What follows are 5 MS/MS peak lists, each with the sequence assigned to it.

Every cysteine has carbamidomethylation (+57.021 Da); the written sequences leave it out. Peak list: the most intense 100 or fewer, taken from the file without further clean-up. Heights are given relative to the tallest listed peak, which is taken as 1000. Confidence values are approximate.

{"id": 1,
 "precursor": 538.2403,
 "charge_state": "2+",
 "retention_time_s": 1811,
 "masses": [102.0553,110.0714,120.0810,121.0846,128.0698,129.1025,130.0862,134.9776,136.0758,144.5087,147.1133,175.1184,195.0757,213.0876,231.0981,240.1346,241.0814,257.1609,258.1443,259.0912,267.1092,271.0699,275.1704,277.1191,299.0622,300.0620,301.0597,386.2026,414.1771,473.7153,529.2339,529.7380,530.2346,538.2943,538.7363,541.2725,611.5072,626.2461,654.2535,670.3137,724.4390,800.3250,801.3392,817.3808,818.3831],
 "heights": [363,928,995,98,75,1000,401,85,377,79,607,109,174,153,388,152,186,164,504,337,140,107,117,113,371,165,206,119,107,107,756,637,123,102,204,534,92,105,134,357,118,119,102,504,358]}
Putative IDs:
1) EEFEHQ(+0.98)QK, probability 0.98
Elemental formula: C46H66N12O18
Precursor neutral mass: 1074.466 Da
Stretches of unproven order: H5-Q6
Fragment annotation:
102.0553  a1
110.0714  imm H
120.0810  imm F
121.0846  imm F iso1
129.1025  y1-18
130.0862  y1-17
147.1133  y1
231.0981  a2
241.0814  b2-18
257.1609  y2-18
258.1443  y2-17
259.0912  b2
267.1092  int EH
275.1704  y2
277.1191  int EF
386.2026  y3-18
414.1771  int FEH
473.7153  y7(2+)
529.2339  parent-18(2+)
529.7380  parent-18(2+) iso1
530.2346  parent-18(2+) iso2
541.2725  y4
654.2535  b5-18
670.3137  y5
817.3808  y6
818.3831  y6 iso1

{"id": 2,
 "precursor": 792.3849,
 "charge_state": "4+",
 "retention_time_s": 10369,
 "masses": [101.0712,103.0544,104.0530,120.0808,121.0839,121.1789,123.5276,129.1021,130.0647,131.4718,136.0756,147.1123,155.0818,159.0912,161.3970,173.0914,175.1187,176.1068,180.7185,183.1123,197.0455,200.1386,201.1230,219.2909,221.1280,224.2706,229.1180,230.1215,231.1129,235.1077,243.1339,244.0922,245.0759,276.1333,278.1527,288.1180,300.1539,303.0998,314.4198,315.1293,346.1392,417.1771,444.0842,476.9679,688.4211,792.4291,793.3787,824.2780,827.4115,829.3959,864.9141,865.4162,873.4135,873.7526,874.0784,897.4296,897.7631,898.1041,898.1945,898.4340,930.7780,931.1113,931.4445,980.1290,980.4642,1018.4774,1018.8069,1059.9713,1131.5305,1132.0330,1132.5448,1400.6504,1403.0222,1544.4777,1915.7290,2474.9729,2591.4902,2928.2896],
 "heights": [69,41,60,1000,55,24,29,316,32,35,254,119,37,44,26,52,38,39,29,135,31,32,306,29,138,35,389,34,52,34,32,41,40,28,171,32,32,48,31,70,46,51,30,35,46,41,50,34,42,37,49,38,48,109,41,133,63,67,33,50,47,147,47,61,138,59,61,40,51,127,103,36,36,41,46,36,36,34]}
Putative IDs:
1) IDFTADQIEEFKEAFSLFDRTPTGEMK as its M+1 isotope, probability 0.90
Elemental formula: C142H213N33O47S
Precursor neutral mass: 3165.510 Da (M+1 peak)
Stretches of unproven order: I1-D2, T4-A5, D6-I8, E9-K12, E13-E25
Fragment annotation:
101.0712  imm Q
104.0530  imm M
120.0808  imm F
121.0839  imm F iso1
129.1021  y1-18
147.1123  y1
155.0818  int TA-18
173.0914  int TA
201.1230  a2
229.1180  b2
230.1215  b2 iso1
235.1077  int FS
243.1339  int IE
244.0922  int DQ
278.1527  y2
288.1180  int TAD
300.1539  int TPT
315.1293  int ADQ
864.9141  y15(2+)
865.4162  y15(2+) iso1
873.4135  y22(3+)
873.7526  y22(3+) iso1
930.7780  y24(3+)
931.1113  y24(3+) iso1
931.4445  y24(3+) iso2
1131.5305  y19(2+)
1132.0330  y19(2+) iso1

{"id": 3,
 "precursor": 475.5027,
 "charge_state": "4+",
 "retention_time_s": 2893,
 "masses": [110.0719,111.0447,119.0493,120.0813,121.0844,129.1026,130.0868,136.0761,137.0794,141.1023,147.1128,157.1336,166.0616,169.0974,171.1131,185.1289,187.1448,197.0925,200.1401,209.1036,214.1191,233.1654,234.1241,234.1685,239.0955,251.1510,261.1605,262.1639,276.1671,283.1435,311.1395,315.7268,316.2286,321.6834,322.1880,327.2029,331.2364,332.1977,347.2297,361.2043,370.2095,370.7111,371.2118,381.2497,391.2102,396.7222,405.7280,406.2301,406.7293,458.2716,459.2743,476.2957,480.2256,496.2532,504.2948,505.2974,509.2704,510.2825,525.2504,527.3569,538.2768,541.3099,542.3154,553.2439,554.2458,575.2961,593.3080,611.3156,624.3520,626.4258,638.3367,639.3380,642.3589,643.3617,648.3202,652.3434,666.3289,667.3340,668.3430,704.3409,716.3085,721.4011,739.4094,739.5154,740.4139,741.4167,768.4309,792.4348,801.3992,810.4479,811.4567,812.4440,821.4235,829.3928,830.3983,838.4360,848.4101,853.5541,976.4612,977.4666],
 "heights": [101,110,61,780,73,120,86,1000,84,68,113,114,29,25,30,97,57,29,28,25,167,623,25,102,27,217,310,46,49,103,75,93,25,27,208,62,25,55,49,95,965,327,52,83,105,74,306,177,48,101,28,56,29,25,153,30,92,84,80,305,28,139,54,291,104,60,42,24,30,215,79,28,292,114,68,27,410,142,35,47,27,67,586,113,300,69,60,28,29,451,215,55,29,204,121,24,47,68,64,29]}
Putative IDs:
1) (+43.01)-IHVCLYFIAPTGHSLK, probability 0.90
Elemental formula: C88H135N23O22S
Precursor neutral mass: 1897.982 Da
Stretches of unproven order: I1-F7, G12-H13, S14-L15
Fragment annotation:
110.0719  imm H
120.0813  imm F
121.0844  imm F iso1
129.1026  a1
130.0868  y1-17
136.0761  imm Y
137.0794  imm Y iso1
141.1023  int AP-28
147.1128  y1
157.1336  int IA-28
169.0974  int AP
185.1289  int IA
233.1654  int FI-28
234.1685  int FI-28 iso1
261.1605  int FI
262.1639  int FI iso1
283.1435  int YF-28
311.1395  int YF
321.6834  y6(2+)
332.1977  int FIA
347.2297  y3
361.2043  y7-18(2+)
370.2095  y7(2+)
370.7111  y7(2+) iso1
371.2118  y7(2+) iso2
396.7222  y8-18(2+)
405.7280  y8(2+)
406.2301  y8(2+) iso1
406.7293  y8(2+) iso2
541.3099  y5
542.3154  y5 iso1
593.3080  int PTGHSL
624.3520  y6-18
642.3589  y6
643.3617  y6 iso1
721.4011  y7-18
739.4094  y7
740.4139  y7 iso1
741.4167  y7 iso2
792.4348  y8-18
810.4479  y8
811.4567  y8 iso1
976.4612  b7
977.4666  b7 iso1

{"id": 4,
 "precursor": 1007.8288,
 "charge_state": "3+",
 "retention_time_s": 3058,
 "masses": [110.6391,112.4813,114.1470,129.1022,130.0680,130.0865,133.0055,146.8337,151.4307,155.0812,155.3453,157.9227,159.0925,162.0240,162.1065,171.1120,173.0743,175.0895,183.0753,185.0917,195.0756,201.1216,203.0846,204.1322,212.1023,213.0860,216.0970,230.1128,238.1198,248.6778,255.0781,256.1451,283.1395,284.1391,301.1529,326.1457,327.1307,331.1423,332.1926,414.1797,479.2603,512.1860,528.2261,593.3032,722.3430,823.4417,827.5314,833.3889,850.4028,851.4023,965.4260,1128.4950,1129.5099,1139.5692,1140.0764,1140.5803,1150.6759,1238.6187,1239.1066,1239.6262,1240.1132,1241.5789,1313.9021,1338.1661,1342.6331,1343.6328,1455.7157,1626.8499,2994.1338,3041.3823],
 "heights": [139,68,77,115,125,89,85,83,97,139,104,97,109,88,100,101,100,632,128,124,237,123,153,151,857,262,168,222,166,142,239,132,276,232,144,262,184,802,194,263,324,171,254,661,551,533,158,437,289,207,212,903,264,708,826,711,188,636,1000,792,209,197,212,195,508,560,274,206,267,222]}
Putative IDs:
1) MAQTNPTPGSLGPWKITIYDQENFQGK, probability 0.99
Elemental formula: C135H205N35O42S
Precursor neutral mass: 3020.465 Da
Stretches of unproven order: M1-A2, T4-N5, P6-T7, P8-K15, G26-K27
Fragment annotation:
129.1022  y1-18
130.0865  y1-17
155.0812  int PG
159.0925  imm W
171.1120  int LG
175.0895  a2
201.1216  int SL
203.0846  b2
204.1322  y2
212.1023  int NP
216.0970  int TN
230.1128  int QT
256.1451  int PW-28
284.1391  int PW
331.1423  b3
332.1926  y3
414.1797  b4-18
479.2603  y4
528.2261  b5-18
593.3032  y5
722.3430  y6
850.4028  y7
851.4023  y7 iso1
965.4260  y8
1128.4950  y9
1139.5692  y20(2+)
1140.0764  y20(2+) iso1
1140.5803  y20(2+) iso2
1238.6187  y22(2+)
1241.5789  y10
1342.6331  y11
1343.6328  y11 iso1
1455.7157  y12

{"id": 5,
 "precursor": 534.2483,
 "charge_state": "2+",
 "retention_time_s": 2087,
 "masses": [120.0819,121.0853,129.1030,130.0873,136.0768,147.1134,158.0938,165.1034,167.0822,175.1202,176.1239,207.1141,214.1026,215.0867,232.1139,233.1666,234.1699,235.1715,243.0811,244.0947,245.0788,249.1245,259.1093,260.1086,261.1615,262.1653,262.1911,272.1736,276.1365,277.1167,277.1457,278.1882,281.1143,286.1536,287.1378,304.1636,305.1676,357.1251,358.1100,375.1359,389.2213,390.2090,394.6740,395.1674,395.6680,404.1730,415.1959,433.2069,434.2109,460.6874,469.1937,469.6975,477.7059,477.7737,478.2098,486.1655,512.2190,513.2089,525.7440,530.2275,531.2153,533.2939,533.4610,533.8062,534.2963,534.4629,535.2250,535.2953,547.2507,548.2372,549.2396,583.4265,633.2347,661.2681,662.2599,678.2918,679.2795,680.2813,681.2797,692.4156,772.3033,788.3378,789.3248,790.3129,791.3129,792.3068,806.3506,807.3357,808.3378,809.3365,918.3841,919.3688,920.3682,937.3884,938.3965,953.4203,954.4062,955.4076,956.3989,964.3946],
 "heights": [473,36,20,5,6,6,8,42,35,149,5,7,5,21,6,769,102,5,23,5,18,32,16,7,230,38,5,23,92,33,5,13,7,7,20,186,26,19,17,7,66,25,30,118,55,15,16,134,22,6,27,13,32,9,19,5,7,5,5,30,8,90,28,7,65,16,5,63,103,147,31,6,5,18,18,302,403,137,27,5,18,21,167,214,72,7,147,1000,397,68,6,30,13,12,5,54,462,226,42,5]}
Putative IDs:
1) IFQMN(+0.98)EER, probability 0.98
Elemental formula: C45H70N12O16S
Precursor neutral mass: 1066.482 Da
Stretches of unproven order: none
Fragment annotation:
120.0819  imm F
121.0853  imm F iso1
158.0938  y1-17
175.1202  y1
176.1239  y1 iso1
232.1139  int QM-28
233.1666  a2
234.1699  a2 iso1
235.1715  a2 iso2
245.0788  int N(+0.98)E
260.1086  int QM
261.1615  b2
262.1653  b2 iso1
276.1365  int FQ
286.1536  y2-18
287.1378  y2-17
304.1636  y2
305.1676  y2 iso1
375.1359  int QMN(+0.98)
389.2213  b3
395.1674  y6-18(2+)
395.6680  y6-18(2+) iso1
404.1730  y6(2+)
415.1959  y3-18
433.2069  y3
434.2109  y3 iso1
469.1937  y7-17(2+)
469.6975  y7-17(2+) iso1
477.7059  y7(2+)
478.2098  y7(2+) iso1
530.2275  y4-18
548.2372  y4
549.2396  y4 iso1
661.2681  y5-18
679.2795  y5
680.2813  y5 iso1
681.2797  y5 iso2
789.3248  y6-18
790.3129  y6-17
791.3129  y6-17 iso1
807.3357  y6
808.3378  y6 iso1
809.3365  y6 iso2
954.4062  y7
955.4076  y7 iso1

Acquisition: Species sampled: Homo sapiens. The enzyme used for digestion was trypsin. Frag. method: HCD.